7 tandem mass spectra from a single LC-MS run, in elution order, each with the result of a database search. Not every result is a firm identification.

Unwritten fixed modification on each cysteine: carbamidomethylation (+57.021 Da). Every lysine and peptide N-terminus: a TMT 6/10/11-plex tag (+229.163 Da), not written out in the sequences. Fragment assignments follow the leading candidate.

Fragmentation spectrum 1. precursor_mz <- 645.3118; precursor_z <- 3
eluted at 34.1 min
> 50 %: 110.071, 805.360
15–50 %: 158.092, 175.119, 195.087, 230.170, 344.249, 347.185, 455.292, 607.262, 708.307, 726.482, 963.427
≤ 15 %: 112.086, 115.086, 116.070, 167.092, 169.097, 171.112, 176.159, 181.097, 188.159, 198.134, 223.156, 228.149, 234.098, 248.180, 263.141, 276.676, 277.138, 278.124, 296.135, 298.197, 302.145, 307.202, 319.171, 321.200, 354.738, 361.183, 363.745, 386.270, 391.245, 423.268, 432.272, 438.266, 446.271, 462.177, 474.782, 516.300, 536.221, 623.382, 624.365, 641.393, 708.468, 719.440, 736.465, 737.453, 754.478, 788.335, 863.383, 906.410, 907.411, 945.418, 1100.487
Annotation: 175.119 [y1], 319.171 [y3], 536.221 [y5], 607.262 [y6], 708.307 [y7], 805.360 [y8], 906.410 [y9], 963.427 [y10], 1100.487 [y11], 386.270 [b1], 277.138 [b2^2], 361.183 [b4^2], 158.092 [y1-NH3], 302.145 [y3-NH3], 462.177 [y4-NH3], 788.335 [y8-NH3], 945.418 [y10-H2O], 455.292 [b2-H3PO4], 228.149 [b2-H3PO4^2], 276.676 [b3-H3PO4^2], 623.382 [b4-H3PO4], 736.465 [b5-H3PO4], 516.300 [b8-H3PO4^2], 167.092 [HG-CO internal], 169.097 [PA internal], 195.087 [HG internal], 278.124 [HGT-H2O internal], 296.135 [HGT internal], 110.071 [H immonium], 112.086 [R-NH3 immonium], 230.170 [tag ion], 907.411 [y9 iso1]
Likeliest peptide: RS[Phospho]PALHGTPTAGCGSR (fairly confident) or RSPALHGT[Phospho]PTAGCGSR (doubtful)
Calculated monoisotopic mass: 1932.9192 Da; Order not shown by the fragments: P3-A4, G12-C13, G14-S15

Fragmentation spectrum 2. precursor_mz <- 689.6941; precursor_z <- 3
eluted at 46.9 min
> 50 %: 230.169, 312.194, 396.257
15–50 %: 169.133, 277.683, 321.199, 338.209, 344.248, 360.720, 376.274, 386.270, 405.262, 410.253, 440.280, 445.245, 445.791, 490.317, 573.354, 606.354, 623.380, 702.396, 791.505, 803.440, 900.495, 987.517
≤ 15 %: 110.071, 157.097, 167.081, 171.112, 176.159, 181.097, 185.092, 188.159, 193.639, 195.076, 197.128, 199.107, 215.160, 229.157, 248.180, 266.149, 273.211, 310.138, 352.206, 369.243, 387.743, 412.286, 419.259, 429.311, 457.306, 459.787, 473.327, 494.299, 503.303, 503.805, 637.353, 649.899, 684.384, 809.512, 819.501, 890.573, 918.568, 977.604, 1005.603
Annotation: 376.274 [y1], 490.317 [y2], 637.353 [y3], 386.270 [b1], 193.639 [b1^2], 457.306 [b2], 229.157 [b2^2], 277.683 [b3^2], 573.354 [y3-CH4SO], 702.396 [y4-CH4SO], 803.440 [y5-CH4SO], 900.495 [y6-CH4SO], 440.280 [b2-NH3], 623.380 [b4-H3PO4], 312.194 [b4-H3PO4^2], 360.720 [b5-H3PO4^2], 819.501 [b6-H3PO4], 410.253 [b6-H3PO4^2], 918.568 [b7-H3PO4], 459.787 [b7-H3PO4^2], 1005.603 [b8-H3PO4], 503.303 [b8-H3PO4^2], 429.311 [a2], 230.169 [tag ion], 503.805 [b8-H3PO4^2 iso1]
Likeliest peptide: RAPS[Phospho]PVVSPTEM[Oxidation]NK (confident)
Calculated monoisotopic mass: 2066.0637 Da; Order not shown by the fragments: S4-E11

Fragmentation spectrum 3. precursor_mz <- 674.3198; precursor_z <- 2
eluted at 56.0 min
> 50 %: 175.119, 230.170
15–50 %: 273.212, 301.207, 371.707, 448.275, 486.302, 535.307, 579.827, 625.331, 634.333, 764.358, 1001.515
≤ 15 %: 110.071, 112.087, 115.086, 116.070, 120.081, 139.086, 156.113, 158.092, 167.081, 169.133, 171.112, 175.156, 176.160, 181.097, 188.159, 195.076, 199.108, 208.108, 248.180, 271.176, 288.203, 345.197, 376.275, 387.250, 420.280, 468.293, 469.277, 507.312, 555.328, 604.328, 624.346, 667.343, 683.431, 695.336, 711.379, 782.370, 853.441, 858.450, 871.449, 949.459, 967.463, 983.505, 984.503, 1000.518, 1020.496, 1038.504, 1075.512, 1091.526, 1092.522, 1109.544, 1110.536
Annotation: 175.119 [y1], 288.203 [y2], 486.302 [y4], 301.207 [b1], 448.275 [b2], 535.307 [b3], 695.336 [b4], 158.092 [y1-NH3], 271.176 [y2-NH3], 468.293 [y4-H2O], 469.277 [y4-NH3], 555.328 [y5-H3PO4], 949.459 [y8-H3PO4], 764.358 [b5-H3PO4], 273.212 [a1], 420.280 [a2], 507.312 [a3], 667.343 [a4], 625.331 [precursor-H3PO4^2], 171.112 [PT-CO internal], 181.097 [PT-H2O internal], 199.108 [PT internal], 112.087 [R-NH3 immonium], 120.081 [F immonium], 230.170 [tag ion]
Likeliest peptide: AFSCS[Phospho]PTLR (confident)
Calculated monoisotopic mass: 1346.6257 Da; Order not shown by the fragments: P6-T7

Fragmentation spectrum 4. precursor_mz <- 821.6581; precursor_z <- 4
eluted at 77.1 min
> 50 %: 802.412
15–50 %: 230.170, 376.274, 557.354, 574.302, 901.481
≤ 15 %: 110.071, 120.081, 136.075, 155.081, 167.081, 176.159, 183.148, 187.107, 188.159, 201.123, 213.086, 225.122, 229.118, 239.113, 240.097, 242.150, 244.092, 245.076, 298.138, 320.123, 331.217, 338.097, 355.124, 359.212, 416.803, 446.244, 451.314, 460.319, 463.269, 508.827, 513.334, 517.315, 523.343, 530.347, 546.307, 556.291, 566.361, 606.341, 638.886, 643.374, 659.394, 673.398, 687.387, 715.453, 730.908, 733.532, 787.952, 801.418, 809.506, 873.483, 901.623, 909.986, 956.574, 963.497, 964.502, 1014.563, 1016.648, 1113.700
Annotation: 376.274 [y1], 733.532 [y2], 416.803 [y3^2], 606.341 [y6^2], 359.212 [b1], 446.244 [b2], 574.302 [b3], 687.387 [b4], 802.412 [b5], 901.481 [b6], 1014.563 [b7], 901.623 [y4-H3PO4], 451.314 [y4-H3PO4^2], 1016.648 [y5-H3PO4], 508.827 [y5-H3PO4^2], 1113.700 [y6-H3PO4], 557.354 [y6-H3PO4^2], 638.886 [y7-H3PO4^2], 556.291 [b3-H2O], 331.217 [a1], 546.307 [a3], 659.394 [a4], 873.483 [a6], 201.123 [ID-CO internal], 213.086 [PD internal], 229.118 [ID internal], 242.150 [QI internal], 244.092 [QD internal], 245.076 [DE internal], 136.075 [Y immonium], 230.170 [tag ion]
Likeliest peptide: ESQIDVLQQDELDS[Phospho]YPDS[Phospho]VKK (fairly confident)
Calculated monoisotopic mass: 3282.5918 Da; Order not shown by the fragments: Q8-Y15, P16-S18

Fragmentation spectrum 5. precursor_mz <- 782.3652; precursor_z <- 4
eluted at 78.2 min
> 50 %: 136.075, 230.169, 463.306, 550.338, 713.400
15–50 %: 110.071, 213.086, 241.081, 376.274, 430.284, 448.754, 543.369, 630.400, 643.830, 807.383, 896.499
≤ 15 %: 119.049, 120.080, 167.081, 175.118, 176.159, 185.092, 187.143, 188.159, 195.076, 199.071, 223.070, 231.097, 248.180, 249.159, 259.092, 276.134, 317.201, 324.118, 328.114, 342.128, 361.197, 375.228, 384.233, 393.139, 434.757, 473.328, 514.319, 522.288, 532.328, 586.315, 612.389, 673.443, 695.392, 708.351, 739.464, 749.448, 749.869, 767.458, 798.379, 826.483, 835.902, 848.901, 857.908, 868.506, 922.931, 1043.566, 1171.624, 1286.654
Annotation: 376.274 [y1], 463.306 [y2], 550.338 [y3], 713.400 [y4], 826.483 [y5], 317.201 [b1], 430.284 [b2], 543.369 [b3], 630.400 [b4], 767.458 [b5], 384.233 [b5^2], 896.499 [b6], 448.754 [b6^2], 1043.566 [b7], 522.288 [b7^2], 1171.624 [b8], 586.315 [b8^2], 1286.654 [b9], 643.830 [b9^2], 708.351 [b10^2], 532.328 [y3-H2O], 695.392 [y4-H2O], 612.389 [b4-H2O], 749.448 [b5-H2O], 375.228 [b5-H2O^2], 749.869 [b11-H3PO4^2], 807.383 [b12-H3PO4^2], 857.908 [b13-H3PO4^2], 739.464 [a5], 868.506 [a6], 213.086 [TE-H2O internal], 231.097 [TE internal], 241.081 [EE-H2O internal], 259.092 [EE internal], 276.134 [FQ internal], 110.071 [H immonium], 120.080 [F immonium], 136.075 [Y immonium], 230.169 [tag ion]
Likeliest peptide: SLLSHEFQDET[Phospho]DTEEETLYSSK (tentative) or SLLSHEFQDETDT[Phospho]EEETLYSSK (tentative) or SLLSHEFQDETDTEEET[Phospho]LYSSK (doubtful)

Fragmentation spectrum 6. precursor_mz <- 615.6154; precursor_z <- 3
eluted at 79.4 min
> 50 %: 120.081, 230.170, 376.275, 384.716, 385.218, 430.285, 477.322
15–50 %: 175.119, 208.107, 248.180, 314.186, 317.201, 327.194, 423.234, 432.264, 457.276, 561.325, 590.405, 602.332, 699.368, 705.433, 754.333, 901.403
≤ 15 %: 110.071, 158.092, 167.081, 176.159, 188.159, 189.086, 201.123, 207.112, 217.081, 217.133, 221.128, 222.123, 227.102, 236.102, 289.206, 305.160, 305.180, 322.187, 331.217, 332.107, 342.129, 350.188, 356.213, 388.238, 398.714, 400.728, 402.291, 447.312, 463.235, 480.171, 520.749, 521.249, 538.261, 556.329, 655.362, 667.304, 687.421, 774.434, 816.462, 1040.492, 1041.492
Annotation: 175.119 [y1], 322.187 [y2], 423.234 [y3], 538.261 [y4], 667.304 [y5], 754.333 [y6], 901.403 [y7], 331.217 [b1], 432.264 [b2], 158.092 [y1-NH3], 305.160 [y2-NH3], 602.332 [b4-H3PO4], 332.107 [SED internal], 120.081 [F immonium], 230.170 [tag ion]
Likeliest peptide: TTTS[Phospho]PFFSEDTFR (tentative) or TTT[Phospho]SPFFSEDTFR (doubtful)

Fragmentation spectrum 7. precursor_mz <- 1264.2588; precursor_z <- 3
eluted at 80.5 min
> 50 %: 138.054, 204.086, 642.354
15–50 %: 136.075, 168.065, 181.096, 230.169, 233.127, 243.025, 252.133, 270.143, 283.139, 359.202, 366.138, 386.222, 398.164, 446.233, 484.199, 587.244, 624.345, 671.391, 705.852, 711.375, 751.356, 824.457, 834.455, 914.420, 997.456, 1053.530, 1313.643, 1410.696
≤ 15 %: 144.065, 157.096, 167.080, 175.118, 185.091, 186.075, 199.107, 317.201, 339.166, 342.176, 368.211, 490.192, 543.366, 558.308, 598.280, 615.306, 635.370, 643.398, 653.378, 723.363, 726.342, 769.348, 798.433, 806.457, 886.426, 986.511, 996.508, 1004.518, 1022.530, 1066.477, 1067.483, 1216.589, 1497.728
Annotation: 175.118 [y1], 359.202 [y3], 446.233 [y4], 642.354 [y6], 317.201 [b1], 484.199 [b2], 751.356 [b5], 914.420 [b6], 342.176 [y3-NH3], 624.345 [y6-H2O], 711.375 [y7-H3PO4], 824.457 [y8-H3PO4], 996.508 [y10-H3PO4], 1053.530 [y11-H3PO4], 1216.589 [y12-H3PO4], 1313.643 [y13-H3PO4], 1410.696 [y14-H3PO4], 705.852 [y14-H3PO4^2], 1497.728 [y15-H3PO4], 386.222 [b2-H3PO4], 653.378 [b5-H3PO4], 997.456 [b7-H2O], 1004.518 [b8-H3PO4], 723.363 [a5], 886.426 [a6], 157.096 [SP-CO internal], 167.080 [SP-H2O internal], 181.096 [PT-H2O internal], 185.091 [SP internal], 199.107 [PT internal], 252.133 [PTA-H2O internal], 270.143 [PTA internal], 283.139 [PGQ internal], 398.164 [PGQD internal], 490.192 [PYGGD internal], 587.244 [PPYGGD internal], 598.280 [PGQDSL internal], 136.075 [Y immonium], 230.169 [tag ion]
Likeliest peptide: SS[Phospho]PGLYTSPGQDSLQPTAVSPPYGGDIS[Phospho]PVSPSR (leaning) or SSPGLYTSPGQDS[Phospho]LQPTAVSPPYGGDIS[Phospho]PVSPSR (doubtful) or SSPGLYTS[Phospho]PGQDSLQPTAVSPPYGGDIS[Phospho]PVSPSR (doubtful)

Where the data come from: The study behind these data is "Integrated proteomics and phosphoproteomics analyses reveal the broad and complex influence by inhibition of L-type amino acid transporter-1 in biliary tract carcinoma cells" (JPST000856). Sample: Homo sapiens. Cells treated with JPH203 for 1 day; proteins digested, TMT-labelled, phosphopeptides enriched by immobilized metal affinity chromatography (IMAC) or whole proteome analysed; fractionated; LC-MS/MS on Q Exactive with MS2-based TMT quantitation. The sample: strain: KKU-100; material: biliary tract cancer cells; extract: IMAC phosphopeptide enrichment. Proteins were cut into peptides with trypsin. The mass spectrometer was Q Exactive.